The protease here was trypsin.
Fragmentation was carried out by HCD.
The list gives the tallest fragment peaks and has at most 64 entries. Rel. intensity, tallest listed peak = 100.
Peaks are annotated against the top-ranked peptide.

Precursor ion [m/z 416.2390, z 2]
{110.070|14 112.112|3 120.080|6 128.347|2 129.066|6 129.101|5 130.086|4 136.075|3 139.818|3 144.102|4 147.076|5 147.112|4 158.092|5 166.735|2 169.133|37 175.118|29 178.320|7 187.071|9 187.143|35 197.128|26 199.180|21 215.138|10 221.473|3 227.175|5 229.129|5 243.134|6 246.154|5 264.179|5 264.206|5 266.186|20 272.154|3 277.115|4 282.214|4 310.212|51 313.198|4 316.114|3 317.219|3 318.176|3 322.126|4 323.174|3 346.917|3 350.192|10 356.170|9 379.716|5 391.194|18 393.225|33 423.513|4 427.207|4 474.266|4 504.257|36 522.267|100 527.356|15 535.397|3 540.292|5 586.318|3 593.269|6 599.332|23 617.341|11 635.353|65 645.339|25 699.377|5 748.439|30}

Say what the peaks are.
120.080: immonium F; 158.092: y1-NH3; 169.133: a2; 175.118: y1; 197.128: b2; 199.180: internal-LI-CO; 215.138: internal-IE-CO; 227.175: internal-LI; 229.129: y2-NH3; 243.134: internal-IE; 246.154: y2; 277.115: internal-EF; 282.214: a3; 310.212: b3; 318.176: y5²⁺; 393.225: y3; 504.257: y4-H2O; 522.267: y4; 586.318: b5; 617.341: y5-H2O; 635.353: y5; 748.439: y6

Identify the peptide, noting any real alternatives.
T(-h2o)LIEFAR [probable, 90%]

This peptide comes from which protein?
Cytosol aminopeptidase family, catalytic domain-domain containing protein (AAT19DRAFT_12096, A0A2T0AFA6, Rhodotorula toruloides), residues 515 to 521; it is shared, with other genes numbering 3.

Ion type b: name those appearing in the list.
b2, b3 and b5.